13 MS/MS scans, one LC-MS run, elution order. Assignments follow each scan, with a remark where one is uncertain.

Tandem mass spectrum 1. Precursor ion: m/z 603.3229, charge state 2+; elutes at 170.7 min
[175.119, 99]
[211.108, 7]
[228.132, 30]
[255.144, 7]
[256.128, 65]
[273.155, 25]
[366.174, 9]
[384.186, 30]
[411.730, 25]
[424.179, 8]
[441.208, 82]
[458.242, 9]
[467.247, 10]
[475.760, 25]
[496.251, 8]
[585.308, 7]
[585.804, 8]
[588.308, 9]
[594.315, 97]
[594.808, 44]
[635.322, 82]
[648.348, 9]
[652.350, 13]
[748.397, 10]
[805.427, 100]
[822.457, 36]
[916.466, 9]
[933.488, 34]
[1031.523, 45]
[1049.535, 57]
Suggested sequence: [Formyl]-NLQGISSFRR
Confidence in the match: 90%
Mods: formylation on the N-terminus
Calculated monoisotopic mass: 1204.6313 Da
Error: -0.0 ppm
Bonds covered: 5 of 9
Protein's organism: Homo sapiens
Annotated peaks: [(175.119, "y1"), (228.132, "a2"), (256.128, "b2"), (366.174, "b3-H2O"), (384.186, "b3"), (411.730, "y7^2"), (424.179, "b4-NH3"), (441.208, "b4"), (467.247, "y8-NH3^2"), (475.760, "y8^2"), (594.315, "parent-H2O^2"), (594.808, "parent-NH3^2"), (635.322, "y5-NH3"), (652.350, "y5"), (805.427, "y7-NH3"), (822.457, "y7"), (933.488, "y8-NH3"), (1031.523, "b9")]

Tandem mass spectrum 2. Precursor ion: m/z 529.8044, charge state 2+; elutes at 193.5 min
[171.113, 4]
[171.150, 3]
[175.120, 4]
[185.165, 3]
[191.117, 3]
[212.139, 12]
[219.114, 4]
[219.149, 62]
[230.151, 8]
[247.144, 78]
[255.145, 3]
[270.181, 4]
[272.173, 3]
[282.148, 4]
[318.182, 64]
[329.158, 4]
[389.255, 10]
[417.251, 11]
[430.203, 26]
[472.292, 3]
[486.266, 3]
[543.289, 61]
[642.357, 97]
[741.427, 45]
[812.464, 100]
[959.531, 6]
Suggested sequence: VFAVVITD[Dehydrated]GR
Confidence in the match: 75%
Competing matches: VFAVVIT[Dehydrated]DGR, probability 10%
The peaks do not settle the modification site.
Protein's organism: Homo sapiens
Annotated peaks (top candidate): [(171.113, "int. AV"), (175.120, "y1"), (191.117, "int. FA-CO"), (219.114, "int. FA"), (219.149, "a2"), (247.144, "b2"), (270.181, "int. AVV"), (318.182, "b3"), (329.158, "y3"), (389.255, "a4"), (417.251, "b4"), (430.203, "y4"), (543.289, "y5"), (642.357, "y6"), (741.427, "y7"), (812.464, "y8"), (959.531, "y9")]

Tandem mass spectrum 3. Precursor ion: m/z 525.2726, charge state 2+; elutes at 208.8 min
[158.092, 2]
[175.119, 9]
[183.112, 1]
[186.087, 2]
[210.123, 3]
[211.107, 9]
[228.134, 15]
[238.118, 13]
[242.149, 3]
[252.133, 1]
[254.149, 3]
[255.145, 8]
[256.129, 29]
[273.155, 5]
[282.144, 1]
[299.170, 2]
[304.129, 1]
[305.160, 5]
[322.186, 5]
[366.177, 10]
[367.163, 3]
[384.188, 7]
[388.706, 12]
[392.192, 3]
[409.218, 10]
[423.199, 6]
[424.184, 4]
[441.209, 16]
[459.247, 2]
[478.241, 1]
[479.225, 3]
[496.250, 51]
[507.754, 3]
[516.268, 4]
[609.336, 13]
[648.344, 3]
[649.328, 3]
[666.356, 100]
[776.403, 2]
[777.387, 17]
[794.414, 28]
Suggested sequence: [Formyl]-NLQGISSFR
Confidence in the match: 85%
Mods: formylation on the N-terminus
Calculated monoisotopic mass: 1048.5302 Da
Error: +0.5 ppm
Bonds covered: 7 of 8
Protein's organism: Homo sapiens
Annotated peaks: [(158.092, "y1-NH3"), (175.119, "y1"), (186.087, "int. QG"), (228.134, "a2"), (238.118, "b2-H2O"), (242.149, "int. LQ"), (256.129, "b2"), (299.170, "int. LQG"), (305.160, "y2-NH3"), (322.186, "y2"), (366.177, "b3-H2O"), (367.163, "b3-NH3"), (384.188, "b3"), (388.706, "y7-H2O^2"), (392.192, "y3-NH3"), (409.218, "y3"), (423.199, "b4-H2O"), (424.184, "b4-NH3"), (441.209, "b4"), (478.241, "y4-H2O"), (479.225, "y4-NH3"), (496.250, "y4"), (516.268, "parent-H2O^2"), (609.336, "y5"), (648.344, "y6-H2O"), (649.328, "y6-NH3"), (666.356, "y6"), (776.403, "y7-H2O"), (777.387, "y7-NH3"), (794.414, "y7")]

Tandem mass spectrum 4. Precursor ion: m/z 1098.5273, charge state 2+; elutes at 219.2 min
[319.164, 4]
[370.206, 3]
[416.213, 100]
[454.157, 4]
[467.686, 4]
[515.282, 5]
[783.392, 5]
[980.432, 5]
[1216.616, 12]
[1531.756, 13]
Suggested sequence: ITYGETGGNSPVQEFTVPGS[Formyl]K
Confidence in the match: 40%
Annotated peaks: [(319.164, "y3"), (416.213, "y4"), (515.282, "y5"), (980.432, "b10"), (1216.616, "y11"), (1531.756, "y15")]

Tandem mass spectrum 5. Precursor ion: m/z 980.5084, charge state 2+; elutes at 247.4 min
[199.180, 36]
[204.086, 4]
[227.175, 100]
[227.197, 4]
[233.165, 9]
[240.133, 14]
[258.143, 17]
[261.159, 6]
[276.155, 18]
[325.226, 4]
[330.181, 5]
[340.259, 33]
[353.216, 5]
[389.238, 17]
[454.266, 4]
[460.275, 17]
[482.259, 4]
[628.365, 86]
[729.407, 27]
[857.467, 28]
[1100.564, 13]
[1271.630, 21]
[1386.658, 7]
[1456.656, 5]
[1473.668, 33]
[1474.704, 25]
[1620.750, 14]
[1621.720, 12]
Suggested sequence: LLLFSDGNS[Formyl]QGATPAAIEK
Confidence in the match: 85%
Mods: formylation on S9
Calculated monoisotopic mass: 1958.9949 Da
Error: +3.7 ppm
Bonds covered: 12 of 18
Protein's organism: Homo sapiens
Annotated peaks: [(199.180, "a2"), (227.175, "b2"), (233.165, "int. LF-CO"), (240.133, "int. PAA"), (258.143, "y2-H2O"), (261.159, "int. LF"), (276.155, "y2"), (340.259, "b3"), (353.216, "int. PAAI"), (389.238, "y3"), (460.275, "y4"), (482.259, "int. PAAIE"), (628.365, "y6"), (729.407, "y7"), (857.467, "y9"), (1100.564, "y11"), (1271.630, "y13"), (1386.658, "y14"), (1456.656, "y15-NH3"), (1473.668, "y15"), (1620.750, "y16")]

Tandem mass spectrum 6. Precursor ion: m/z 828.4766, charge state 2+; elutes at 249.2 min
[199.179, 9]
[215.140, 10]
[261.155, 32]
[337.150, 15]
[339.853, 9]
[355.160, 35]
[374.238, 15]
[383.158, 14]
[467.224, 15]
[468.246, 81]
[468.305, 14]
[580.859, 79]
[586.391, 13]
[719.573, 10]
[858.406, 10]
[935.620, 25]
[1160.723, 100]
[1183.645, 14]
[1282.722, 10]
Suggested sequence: IED[Dehydrated]GVPQHLVLVLGGK
Confidence in the match: 30%
Competing matches: IE[Dehydrated]DGVPQHLVLVLGGK, probability 10%
The peaks do not settle the modification site.
Annotated peaks (top candidate): [(215.140, "a2"), (261.155, "y3"), (374.238, "y4"), (383.158, "int. ED[Dehydrated]GV"), (468.305, "y9^2"), (580.859, "y11^2"), (586.391, "y6"), (858.406, "b8"), (1160.723, "y11"), (1183.645, "b11"), (1282.722, "b12")]

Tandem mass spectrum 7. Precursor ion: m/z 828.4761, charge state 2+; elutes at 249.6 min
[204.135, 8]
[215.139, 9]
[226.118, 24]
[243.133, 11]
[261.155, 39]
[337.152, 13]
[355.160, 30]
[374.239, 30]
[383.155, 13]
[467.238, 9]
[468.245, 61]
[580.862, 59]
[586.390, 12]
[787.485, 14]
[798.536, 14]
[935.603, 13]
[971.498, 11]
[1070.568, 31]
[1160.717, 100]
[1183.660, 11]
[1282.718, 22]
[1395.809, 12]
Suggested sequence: IED[Dehydrated]GVPQHLVLVLGGK
Confidence in the match: 85%
Mods: dehydration on D3
Calculated monoisotopic mass: 1654.9406 Da
Error: -1.8 ppm
Bonds covered: 10 of 15
Protein's organism: Homo sapiens
Annotated peaks: [(204.135, "y2"), (215.139, "a2"), (226.118, "int. PQ"), (243.133, "b2"), (261.155, "y3"), (374.239, "y4"), (383.155, "int. ED[Dehydrated]GV"), (580.862, "y11^2"), (586.390, "y6"), (798.536, "y8"), (935.603, "y9"), (971.498, "b9"), (1070.568, "b10"), (1160.717, "y11"), (1183.660, "b11"), (1282.718, "b12"), (1395.809, "b13")]

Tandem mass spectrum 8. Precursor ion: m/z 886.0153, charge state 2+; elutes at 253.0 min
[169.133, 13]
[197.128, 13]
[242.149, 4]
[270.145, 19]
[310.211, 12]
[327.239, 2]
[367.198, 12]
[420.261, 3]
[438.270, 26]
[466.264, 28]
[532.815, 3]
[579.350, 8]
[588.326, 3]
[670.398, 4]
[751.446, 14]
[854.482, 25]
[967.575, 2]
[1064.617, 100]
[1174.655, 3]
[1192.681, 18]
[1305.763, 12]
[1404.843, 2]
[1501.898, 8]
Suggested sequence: [Formyl]-LQPVLQPLPSPGVGGKR
Confidence in the match: 85%
Mods: formylation on the N-terminus
Calculated monoisotopic mass: 1770.0152 Da
Error: +0.5 ppm
Bonds covered: 8 of 16
Protein's organism: Homo sapiens
Annotated peaks: [(169.133, "int. PV-CO"), (197.128, "int. PV"), (242.149, "a2"), (270.145, "b2"), (310.211, "int. PVL"), (367.198, "b3"), (438.270, "a4"), (466.264, "b4"), (532.815, "y11^2"), (579.350, "b5"), (588.326, "y12-NH3^2"), (670.398, "y7"), (751.446, "y15^2"), (854.482, "y9"), (967.575, "y10"), (1064.617, "y11"), (1192.681, "y12"), (1305.763, "y13"), (1404.843, "y14"), (1501.898, "y15")]

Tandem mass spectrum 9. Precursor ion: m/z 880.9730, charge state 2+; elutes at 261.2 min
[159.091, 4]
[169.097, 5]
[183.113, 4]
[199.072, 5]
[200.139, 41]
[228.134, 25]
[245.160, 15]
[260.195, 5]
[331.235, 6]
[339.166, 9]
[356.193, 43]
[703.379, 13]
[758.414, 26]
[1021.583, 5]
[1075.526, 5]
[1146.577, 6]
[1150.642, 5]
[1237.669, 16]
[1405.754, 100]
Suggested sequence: NLQPASEYTVS[Formyl]LVAIK
Confidence in the match: 25%
Competing matches: NLQPASEYT[Formyl]VSLVAIK, probability 10%
The peaks do not settle the modification site.
Annotated peaks (top candidate): [(169.097, "int. PA"), (200.139, "a2"), (228.134, "b2"), (260.195, "y2"), (331.235, "y3"), (339.166, "b3-NH3"), (356.193, "b3"), (703.379, "y13^2"), (758.414, "y14-H2O^2"), (1021.583, "y9"), (1150.642, "y10"), (1237.669, "y11"), (1405.754, "y13")]

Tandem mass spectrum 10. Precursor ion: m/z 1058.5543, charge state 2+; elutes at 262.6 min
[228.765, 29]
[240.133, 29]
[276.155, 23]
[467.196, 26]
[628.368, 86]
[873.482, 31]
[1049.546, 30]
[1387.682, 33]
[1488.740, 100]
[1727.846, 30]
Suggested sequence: [Formyl]-RLLLFSDGNSQGATPAAIEK
Confidence in the match: 25%
Competing matches: RLLLFS[Formyl]DGNSQGATPAAIEK, probability 10%
The peaks do not settle the modification site.
Annotated peaks (top candidate): [(240.133, "int. PAA"), (276.155, "y2"), (628.368, "y6"), (873.482, "b7"), (1049.546, "parent-H2O^2"), (1387.682, "b13"), (1488.740, "b14"), (1727.846, "b17")]

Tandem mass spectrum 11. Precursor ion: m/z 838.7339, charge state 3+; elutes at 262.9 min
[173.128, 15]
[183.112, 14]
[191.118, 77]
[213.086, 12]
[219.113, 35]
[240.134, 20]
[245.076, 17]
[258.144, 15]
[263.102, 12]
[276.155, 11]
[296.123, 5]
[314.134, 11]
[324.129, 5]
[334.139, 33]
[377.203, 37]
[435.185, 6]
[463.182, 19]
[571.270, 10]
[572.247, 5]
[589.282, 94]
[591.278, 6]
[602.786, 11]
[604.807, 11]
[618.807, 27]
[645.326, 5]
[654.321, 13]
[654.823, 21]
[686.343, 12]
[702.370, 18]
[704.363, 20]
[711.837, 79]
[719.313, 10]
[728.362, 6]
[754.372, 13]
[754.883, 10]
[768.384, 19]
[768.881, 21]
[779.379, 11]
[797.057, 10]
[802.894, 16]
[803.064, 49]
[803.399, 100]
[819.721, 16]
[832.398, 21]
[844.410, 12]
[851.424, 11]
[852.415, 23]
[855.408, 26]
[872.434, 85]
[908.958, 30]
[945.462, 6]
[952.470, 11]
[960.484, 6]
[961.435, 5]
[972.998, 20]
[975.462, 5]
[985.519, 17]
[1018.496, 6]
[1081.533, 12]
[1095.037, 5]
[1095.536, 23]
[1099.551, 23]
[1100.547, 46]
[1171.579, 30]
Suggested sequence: unknown

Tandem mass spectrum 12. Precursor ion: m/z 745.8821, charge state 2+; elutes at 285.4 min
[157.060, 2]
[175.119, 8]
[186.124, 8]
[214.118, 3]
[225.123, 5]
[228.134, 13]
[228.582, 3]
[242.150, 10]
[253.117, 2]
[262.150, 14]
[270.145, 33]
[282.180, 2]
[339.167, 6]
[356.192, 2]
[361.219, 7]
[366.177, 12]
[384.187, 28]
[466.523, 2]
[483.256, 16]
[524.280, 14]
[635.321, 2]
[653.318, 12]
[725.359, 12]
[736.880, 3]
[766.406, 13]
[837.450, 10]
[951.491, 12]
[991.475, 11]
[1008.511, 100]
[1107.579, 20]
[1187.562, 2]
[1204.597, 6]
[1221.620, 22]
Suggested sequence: [Formyl]-QINVGNALEYVSR
Confidence in the match: 90%
Mods: formylation on the N-terminus
Calculated monoisotopic mass: 1489.7525 Da
Error: -1.9 ppm
Bonds covered: 12 of 12
Protein's organism: Homo sapiens
Annotated peaks: [(157.060, "b1"), (175.119, "y1"), (186.124, "int. NV-CO"), (214.118, "int. NV"), (228.134, "int. IN"), (242.150, "a2"), (253.117, "b2-NH3"), (262.150, "y2"), (270.145, "b2"), (356.192, "a3"), (361.219, "y3"), (366.177, "b3-H2O"), (384.187, "b3"), (483.256, "b4"), (524.280, "y4"), (635.321, "y5-H2O"), (653.318, "y5"), (725.359, "b7"), (736.880, "parent-H2O^2"), (766.406, "y6"), (837.450, "y7"), (951.491, "y8"), (991.475, "y9-NH3"), (1008.511, "y9"), (1107.579, "y10"), (1204.597, "y11-NH3"), (1221.620, "y11")]

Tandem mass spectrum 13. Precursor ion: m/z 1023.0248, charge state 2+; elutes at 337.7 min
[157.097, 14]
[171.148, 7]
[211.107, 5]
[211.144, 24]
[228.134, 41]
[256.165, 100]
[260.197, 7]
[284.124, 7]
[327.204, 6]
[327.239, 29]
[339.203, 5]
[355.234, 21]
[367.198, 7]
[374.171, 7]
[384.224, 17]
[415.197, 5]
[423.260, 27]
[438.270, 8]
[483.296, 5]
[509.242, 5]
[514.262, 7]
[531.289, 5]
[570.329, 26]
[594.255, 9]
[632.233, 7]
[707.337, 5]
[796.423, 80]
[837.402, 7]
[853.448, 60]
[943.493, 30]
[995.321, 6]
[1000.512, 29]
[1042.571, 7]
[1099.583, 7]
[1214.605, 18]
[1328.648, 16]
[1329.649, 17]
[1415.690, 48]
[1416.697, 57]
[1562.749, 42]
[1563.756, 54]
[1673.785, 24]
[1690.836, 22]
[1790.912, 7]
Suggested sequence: VGVVQFSNDVFPE[Carbamidomethyl]FYLK
Confidence in the match: 50%
Competing matches: VGVVQFSND[Carbamidomethyl]VFPEFYLK, probability 20%
The peaks do not settle the modification site.
Annotated peaks (top candidate): [(157.097, "b2"), (228.134, "int. VQ"), (256.165, "b3"), (260.197, "y2"), (284.124, "int. PE[Carbamidomethyl]"), (327.204, "int. VVQ"), (327.239, "a4"), (355.234, "b4"), (384.224, "int. GVVQ"), (423.260, "y3"), (483.296, "b5"), (570.329, "y4"), (594.255, "int. PE[Carbamidomethyl]FY"), (707.337, "int. PE[Carbamidomethyl]FYL"), (837.402, "y13-NH3^2"), (853.448, "y6"), (1000.512, "y7"), (1099.583, "y8"), (1214.605, "y9"), (1328.648, "y10"), (1329.649, "y10+i"), (1415.690, "y11"), (1416.697, "y11+i"), (1562.749, "y12"), (1563.756, "y12+i"), (1673.785, "y13-NH3"), (1690.836, "y13")]

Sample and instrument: Species: Homo sapiens. Conditions of this sample: strain: adipose tissue-derived mesenchymal stem cells (passage 4); material: small extracellular vesicles from culture supernatant; treatment: none (control); medium: serum-free advanced DMEM with GlutaMAX; time: 48 h conditioning; extract: ultracentrifugation-enriched small extracellular vesicles, tryptic digest. For digestion, trypsin was used. Acquisition was done on Q Exactive HF.